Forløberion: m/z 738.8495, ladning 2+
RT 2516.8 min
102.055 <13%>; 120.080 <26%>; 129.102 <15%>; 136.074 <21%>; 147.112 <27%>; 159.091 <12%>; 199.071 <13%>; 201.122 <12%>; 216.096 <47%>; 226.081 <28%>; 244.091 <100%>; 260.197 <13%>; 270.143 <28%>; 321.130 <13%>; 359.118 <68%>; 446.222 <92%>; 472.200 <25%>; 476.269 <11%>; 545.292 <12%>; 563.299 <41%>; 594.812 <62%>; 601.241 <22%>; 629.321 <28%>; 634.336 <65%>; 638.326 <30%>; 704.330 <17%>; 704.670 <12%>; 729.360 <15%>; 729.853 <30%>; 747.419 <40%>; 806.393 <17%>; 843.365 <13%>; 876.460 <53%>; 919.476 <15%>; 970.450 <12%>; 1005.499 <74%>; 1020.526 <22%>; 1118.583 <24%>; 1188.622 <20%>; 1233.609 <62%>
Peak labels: 102.055 E immonium, 129.102 y1-H2O, 147.112 y1, 216.096 a2, 226.081 b2-H2O, 244.091 b2, 260.197 y2, 359.118 b3, 472.200 b4, 476.269 y4, 545.292 y5-H2O, 563.299 y5, 601.241 b5, 634.336 y6, 729.853 prec-H2O^2+, 747.419 y7, 843.365 b7, 876.460 y8, 1005.499 y9, 1118.583 y10, 1233.609 y11
Possible peptides:
  NEDLEEIASTDLK, confident, 99%
Mods: none | Calculated mass: 1475.6991 Da | Explained intensity: 63% | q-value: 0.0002 | Protein match: Immunoglobulin-binding protein 1 (IGBP1, P78318) | Protein positions: 65-77 | Order not fixed by the main ion series: N1-E2, T10-D11

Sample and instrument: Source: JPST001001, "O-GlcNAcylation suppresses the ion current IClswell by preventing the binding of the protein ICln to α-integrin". In terms of species, the sample is from Homo sapiens. Protease: trypsin. Which instrument? Q Exactive.